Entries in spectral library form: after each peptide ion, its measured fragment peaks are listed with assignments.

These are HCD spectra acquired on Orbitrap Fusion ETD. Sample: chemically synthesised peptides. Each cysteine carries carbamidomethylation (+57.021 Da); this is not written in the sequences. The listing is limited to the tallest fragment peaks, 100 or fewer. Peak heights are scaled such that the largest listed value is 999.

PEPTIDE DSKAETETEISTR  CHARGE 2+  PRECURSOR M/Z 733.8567
110.072 26
127.413 20
129.093 37
129.103 999
130.086 35
141.101 22
147.114 45
155.118 36
175.121 211 y1+
178.220 116
189.088 49 ST internal
216.136 162 SK internal
217.083 140
226.119 35
239.692 23
269.165 29
272.264 29
274.103 37
276.165 27 y2+
295.143 37
300.120 112
313.153 134 b3-H2O+
318.132 126
331.164 115 b3+
363.200 105 y3+
371.161 46
384.191 210 b4-H2O+
402.201 237 b4+
476.286 177 y4+
514.221 27 b5-NH3+
531.247 119 b5+
540.274 205
575.797 53
605.326 53 y5+
612.800 95
613.311 47
626.317 35
632.829 225 y11++
676.340 223 y12++
690.356 36
692.299 37
693.329 36
706.373 163 y6+
716.342 130
724.845 129 parent-H2O++
725.351 175 parent-NH3++
835.415 205 y7+
836.429 57 y7+ 13C
867.460 44
936.470 545 y8+
1047.497 88 y9-H2O+
1065.510 599 y9+
1079.545 264
1092.512 31
1118.535 40 y10-H2O+
1136.550 878 y10+
1138.542 48
1150.578 36
1359.440 29
Confidence in the match: secure, 99%

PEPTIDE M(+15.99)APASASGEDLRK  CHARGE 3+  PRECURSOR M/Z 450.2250
102.056 114 immonium E
127.087 345
129.103 251 y1-H2O+
130.033 41
130.087 60 y1-NH3+
131.083 93 AS-CO internal
136.076 88
141.067 61 AS-H2O internal
141.103 336 AP-CO internal
147.114 105 y1+
155.083 100 b2-CH4SO+
157.134 45
159.078 216 AS internal
169.098 340 AP internal
171.078 163
175.121 143
181.099 42
183.150 149
187.073 81 GE internal
191.086 999 a2+
208.654 55 y3++
209.094 51
211.145 79
212.105 55 ASA-H2O internal
219.081 258 b2+
224.105 82
230.115 53 ASA internal
238.120 76 PAS-H2O internal
238.648 64
240.136 59 APA internal
242.115 61
250.121 66
252.136 42 b3-CH4SO+
253.095 48
256.130 181 PAS internal
272.173 116
275.635 45
287.174 227
288.205 122
299.174 44
299.694 60
303.215 62 y2+
309.158 101
321.683 78 y5-H2O++
327.169 72 APAS internal
335.701 344
359.201 88 y6++
377.534 204 y11+++
396.193 41
400.725 44
402.716 160 y7++
405.730 93
410.207 98 b5-CH4SO+
414.203 47 PASAS internal
416.300 437 y3+
417.205 44
428.892 225 parent-CH4SO+++
432.202 62
438.234 66 y8++
476.290 143
481.245 156 b6-CH4SO+
481.751 217 y9++
489.247 67
508.765 115
517.270 229 y10++
518.281 67
522.275 40
531.329 249 y4+
532.341 62 y4+ 13C
550.279 117
556.791 98 y11-H2O++
560.282 118
565.798 533 y11++
573.343 209
582.278 53
589.296 67
595.271 43
601.318 63 y12++
605.317 51
606.306 166
607.301 43
607.796 76
625.296 54 b8-CH4SO+
658.355 49
660.372 111 y5+
670.404 106
676.332 73
689.324 215
691.297 43
699.386 47 y6-H2O+
715.302 43
716.386 55
717.394 375 y6+
786.406 52
802.412 100
804.428 425 y7+
834.400 71
875.464 193 y8+
962.496 448 y9+
1033.536 214 y10+
Confidence in the match: secure, 99%

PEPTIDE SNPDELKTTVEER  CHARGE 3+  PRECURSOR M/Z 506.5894
102.056 20 immonium E
105.066 13
115.051 149
127.088 24
129.103 204
130.087 15
136.077 16
147.114 20
157.062 252
158.094 15 y1-NH3+
159.114 50
167.046 86
173.129 17
174.088 85 a2+
175.121 99 y1+
184.073 25 b2-H2O+
185.057 184 b2-NH3+
185.093 64 PD-CO internal
187.109 13
195.077 12
199.182 12
202.083 334 b2+
213.088 184 PD internal
215.141 19 EL-CO internal
217.083 17 DE-CO internal
242.187 38 LK internal
243.136 18 EL internal
245.079 47 DE internal
282.109 13 b3-NH3+
287.137 12 y2-NH3+
298.105 20
304.163 207 y2+
314.137 27
317.165 12 y5++
324.120 13 PDE-H2O internal
333.679 18
342.132 348 PDE internal
342.684 20
349.679 12
358.165 38 DEL internal
358.685 19 y6-H2O++
375.200 15
397.139 13 b4-NH3+
398.170 15
409.209 23
415.196 24 y3-H2O+
418.887 13
423.227 13 y7-NH3++
425.221 15
427.221 59
428.747 12
431.738 69 y7++
433.207 187 y3+
433.560 72
439.564 292 y11+++
455.216 165 PDEL internal
460.225 16
466.227 50
479.275 17 y8-H2O++
488.283 56 y8++
526.179 18 b5-NH3+
532.276 181 y4+
534.792 14
543.796 148 y9-H2O++
552.802 95 y9++
574.299 16
581.309 14
583.312 59 PDELK internal
601.310 46 y10-H2O++
610.315 263 y10++
615.310 25 y5-H2O+
619.329 15
633.325 271 y5+
639.265 13 b6-NH3+
640.836 20
648.340 18
649.837 121 y11-H2O++
656.800 17
657.290 26
658.842 999 y11++
666.345 15
684.362 25 PDELKT internal
690.345 21
698.347 18
710.352 15
715.860 13 y12++
716.361 54 y6-H2O+
721.348 16
734.373 536 y6+
736.369 14
767.384 12
839.420 12
845.435 12 y7-NH3+
858.452 12
862.468 275 y7+
915.479 29
975.551 114 y8+
1013.513 22
1104.596 51 y9+
1219.630 46 y10+
Confidence in the match: secure, 99%